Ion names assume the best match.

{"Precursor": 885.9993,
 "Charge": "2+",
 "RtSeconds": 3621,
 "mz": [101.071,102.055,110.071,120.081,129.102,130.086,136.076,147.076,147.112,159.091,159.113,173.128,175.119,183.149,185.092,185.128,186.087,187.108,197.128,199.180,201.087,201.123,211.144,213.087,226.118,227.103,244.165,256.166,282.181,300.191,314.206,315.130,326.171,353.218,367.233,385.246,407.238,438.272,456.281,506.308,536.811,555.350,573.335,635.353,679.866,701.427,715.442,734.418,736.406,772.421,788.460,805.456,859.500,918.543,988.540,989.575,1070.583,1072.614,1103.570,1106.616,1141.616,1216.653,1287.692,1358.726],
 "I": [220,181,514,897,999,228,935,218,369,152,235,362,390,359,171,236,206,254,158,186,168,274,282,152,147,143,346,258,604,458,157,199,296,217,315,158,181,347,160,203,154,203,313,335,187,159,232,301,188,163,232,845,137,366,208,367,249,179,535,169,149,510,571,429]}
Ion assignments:
147.08: y1 +Q
573.34: y5
701.43: y6 +K
788.46: y7 +S
859.50: y8 +A
988.54: y9 +E
1103.57: y10 +D
1216.65: y11 +I
1287.69: y12 +A
1358.73: y13 +A
679.87: y13++
736.41: y14++ +L
187.11: b2 +VS
300.19: b3 +I
555.35: b6 +LAA
1070.58: b11
201.09: y2-NH3
315.13: y3-NH3
282.18: b3-H2O
159.11: a2
256.17: int(LAA)
314.21: int(SIL)
385.25: int(SILA)
101.07: Imm-Q
102.06: Imm-E
Likeliest peptide: VSILAAIDEASKKLNAQ
Certainty: 0.99
PTMs: none; Molecular formula: C77H135N21O26; Calculated monoisotopic mass: 1769.9887 Da; Bond coverage: 12 of 16; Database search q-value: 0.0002; From protein: Apolipoprotein A-I (APOA1, P15497); Protein positions: 249-265; Organism: Bos taurus; Precursor neutral mass: 1769.984 Da; Order taken from the database: V1-S2, K13-A16

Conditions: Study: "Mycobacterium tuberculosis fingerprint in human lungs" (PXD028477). Organisms in this study: Homo sapiens and Mycobacterium tuberculosis H37Rv. Cleavage enzyme: trypsin. Mass spectrometer: Q Exactive HF-X.